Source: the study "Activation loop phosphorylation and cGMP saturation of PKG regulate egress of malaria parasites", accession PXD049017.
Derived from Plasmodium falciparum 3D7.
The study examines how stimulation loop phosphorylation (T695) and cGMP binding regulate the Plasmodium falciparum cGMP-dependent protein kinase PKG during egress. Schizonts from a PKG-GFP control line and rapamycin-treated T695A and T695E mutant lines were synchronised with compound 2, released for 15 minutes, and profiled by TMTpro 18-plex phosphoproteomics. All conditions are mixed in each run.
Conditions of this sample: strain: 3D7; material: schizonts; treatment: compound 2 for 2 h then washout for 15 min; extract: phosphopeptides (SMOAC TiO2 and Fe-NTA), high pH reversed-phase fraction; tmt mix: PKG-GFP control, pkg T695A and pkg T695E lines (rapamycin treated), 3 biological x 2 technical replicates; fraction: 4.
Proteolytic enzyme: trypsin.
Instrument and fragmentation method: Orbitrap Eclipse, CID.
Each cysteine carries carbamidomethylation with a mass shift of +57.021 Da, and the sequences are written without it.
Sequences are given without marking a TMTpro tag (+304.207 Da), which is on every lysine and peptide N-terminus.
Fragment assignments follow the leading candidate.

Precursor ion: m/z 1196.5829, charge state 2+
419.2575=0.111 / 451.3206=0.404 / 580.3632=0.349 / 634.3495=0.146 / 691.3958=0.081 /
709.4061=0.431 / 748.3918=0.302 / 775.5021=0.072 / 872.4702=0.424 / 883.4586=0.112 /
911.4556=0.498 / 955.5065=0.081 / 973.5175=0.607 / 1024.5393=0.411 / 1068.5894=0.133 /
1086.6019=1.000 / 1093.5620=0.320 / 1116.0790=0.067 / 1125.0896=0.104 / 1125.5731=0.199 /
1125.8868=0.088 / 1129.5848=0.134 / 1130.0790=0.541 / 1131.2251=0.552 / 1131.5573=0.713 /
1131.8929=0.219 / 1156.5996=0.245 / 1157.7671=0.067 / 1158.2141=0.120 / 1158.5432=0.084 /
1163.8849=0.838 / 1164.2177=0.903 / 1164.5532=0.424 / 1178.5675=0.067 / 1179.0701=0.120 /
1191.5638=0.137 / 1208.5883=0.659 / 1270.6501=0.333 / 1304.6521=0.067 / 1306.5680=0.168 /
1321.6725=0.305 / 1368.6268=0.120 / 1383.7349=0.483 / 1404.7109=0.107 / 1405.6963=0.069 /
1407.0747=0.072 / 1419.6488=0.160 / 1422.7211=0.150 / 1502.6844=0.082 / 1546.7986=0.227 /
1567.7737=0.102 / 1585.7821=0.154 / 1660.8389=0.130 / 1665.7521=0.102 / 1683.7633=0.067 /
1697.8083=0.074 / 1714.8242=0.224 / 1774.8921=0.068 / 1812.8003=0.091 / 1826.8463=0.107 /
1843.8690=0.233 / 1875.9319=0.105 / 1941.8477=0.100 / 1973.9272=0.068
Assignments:
451.32  y1 +K
580.36  y2 +E
709.41  y3 +E
872.47  y4 +Y
973.52  y5 +T
1086.60  y6 +I
1368.63  y8 +S[Phospho]D
419.26  b1 +N
634.35  b3 +TN
748.39  b4 +N
911.46  b5 +Y
1024.54  b6 +L
1306.57  b8 +S[Phospho]D
1419.65  b9 +I
1683.76  b11 +TY
1812.80  b12 +E
1941.85  b13 +E
691.40  y3-H2O
955.51  y5-H2O
1068.59  y6-H2O
1270.65  y8-H3PO4
1383.73  y9-H3PO4
1546.80  y10-H3PO4
1660.84  y11-H3PO4
1774.89  y12-H3PO4
1875.93  y13-H3PO4
1093.56  b7-H3PO4
1208.59  b8-H3PO4
1321.67  b9-H3PO4
1422.72  b10-H3PO4
1502.68  b10-H2O
1585.78  b11-H3PO4
1665.75  b11-H2O
1714.82  b12-H3PO4
1843.87  b13-H3PO4
883.46  a5
Top candidate: NTNNYLS[Phospho]DITYEEK (confident)
Molecular formula: C89[13C]14H161N20[15N]4O38P
Calculated mass: 2391.1492 Da
Precursor mass error: +0.8 ppm
Share of listed intensity explained: 60%
Bond coverage: 11 of 13
Measured neutral mass: 2391.151 Da
Order not fixed by the main ion series: T2-N3, S7-D8